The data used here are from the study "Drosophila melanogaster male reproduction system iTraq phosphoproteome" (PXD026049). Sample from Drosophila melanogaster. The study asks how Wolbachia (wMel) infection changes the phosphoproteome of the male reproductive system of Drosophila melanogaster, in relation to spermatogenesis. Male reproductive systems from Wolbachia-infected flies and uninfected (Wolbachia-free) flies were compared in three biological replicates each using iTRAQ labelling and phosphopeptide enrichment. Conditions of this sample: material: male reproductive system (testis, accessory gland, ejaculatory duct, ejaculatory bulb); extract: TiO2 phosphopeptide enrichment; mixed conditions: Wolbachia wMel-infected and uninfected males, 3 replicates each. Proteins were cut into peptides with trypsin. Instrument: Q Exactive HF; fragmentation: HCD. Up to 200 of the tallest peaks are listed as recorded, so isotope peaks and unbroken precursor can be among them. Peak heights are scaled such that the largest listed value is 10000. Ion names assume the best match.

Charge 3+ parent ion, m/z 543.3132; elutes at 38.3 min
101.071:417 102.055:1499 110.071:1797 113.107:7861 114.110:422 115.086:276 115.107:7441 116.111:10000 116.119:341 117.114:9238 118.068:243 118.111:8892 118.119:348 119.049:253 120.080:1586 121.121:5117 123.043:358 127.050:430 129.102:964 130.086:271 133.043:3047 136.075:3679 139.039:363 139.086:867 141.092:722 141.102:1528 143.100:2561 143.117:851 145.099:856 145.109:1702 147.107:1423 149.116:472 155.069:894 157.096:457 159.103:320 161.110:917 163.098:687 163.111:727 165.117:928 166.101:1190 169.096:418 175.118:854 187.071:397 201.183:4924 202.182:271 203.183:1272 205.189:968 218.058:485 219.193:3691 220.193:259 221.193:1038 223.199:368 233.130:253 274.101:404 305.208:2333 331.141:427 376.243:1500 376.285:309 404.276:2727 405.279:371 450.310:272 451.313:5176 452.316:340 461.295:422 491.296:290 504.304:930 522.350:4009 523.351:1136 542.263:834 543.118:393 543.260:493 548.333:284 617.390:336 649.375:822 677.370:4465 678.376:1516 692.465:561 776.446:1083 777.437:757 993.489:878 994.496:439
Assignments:
116.11: reporter
117.11: reporter
118.11: reporter
113.11: reporter
115.11: reporter
451.31: y1
121.12: reporter
677.37: b4
522.35: y2
133.04: C(cam) immonium
404.28: b1
305.21: cleaved tag
678.38: b4 M+1
102.06: E immonium
523.35: y2 M+1
776.45: b5
993.49: b7
649.38: a4
692.47: y4
994.50: b7 M+1
331.14: internal-C(+57.02)GL
114.11: reporter
274.10: internal-SGE
405.28: b1 M+1
118.12: reporter
116.12: reporter
452.32: y1 M+1
376.29: a1
548.33: b3
Top hit: (+304.21)-VSGEVC(+57.02)GLAK(+304.21)
Match confidence: 0.99
Other contenders: n/a
Modified residues: an iTRAQ 8-plex tag on the N-terminus, carbamidomethylation on C6 and an iTRAQ 8-plex tag on K10 | Calculated monoisotopic mass: 1626.9225 Da | Error: -2.9 ppm | Explained intensity: 62% | Bond coverage: 8 of 9 | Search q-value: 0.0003 | Species: Drosophila melanogaster | Residues whose order the peaks leave open: S2-G3